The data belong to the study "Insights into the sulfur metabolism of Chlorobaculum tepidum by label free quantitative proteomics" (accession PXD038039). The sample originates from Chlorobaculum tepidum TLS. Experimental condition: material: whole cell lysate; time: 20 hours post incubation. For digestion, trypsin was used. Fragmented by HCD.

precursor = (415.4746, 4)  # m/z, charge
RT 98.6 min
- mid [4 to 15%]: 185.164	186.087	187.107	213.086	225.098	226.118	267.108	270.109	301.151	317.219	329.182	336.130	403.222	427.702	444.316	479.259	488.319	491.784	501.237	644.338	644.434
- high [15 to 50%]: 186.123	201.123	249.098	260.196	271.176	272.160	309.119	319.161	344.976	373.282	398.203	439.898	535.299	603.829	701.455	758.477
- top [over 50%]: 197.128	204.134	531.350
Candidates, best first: {"[-17.0265]-QIVEHSHRPQFLGK": "high, 90%"}
Monoisotopic mass: 1657.8689 Da
Bond coverage: 5 of 13
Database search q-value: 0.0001
Protein: Glycogen phosphorylase family protein (CT1596, Q8KC30)
Organism: Chlorobaculum tepidum
Peaks accounted for: 186.123 is y2-H2O | 187.107 is y2-NH3 | 197.128 is a2 | 204.134 is y2 | 317.219 is y3 | 479.259 is internal IVEH | 491.784 is y8^2 | 535.299 is y9^2 | 603.829 is y10^2
Probably mixed in: AGGISAILK, 2+, precursor 415.26. Ions: 186.087 is b3 | 260.196 is y2 | 373.282 is y3 | 444.316 is y4 | 531.350 is y5 | 644.434 is y6 | 701.455 is y7 | 758.477 is y8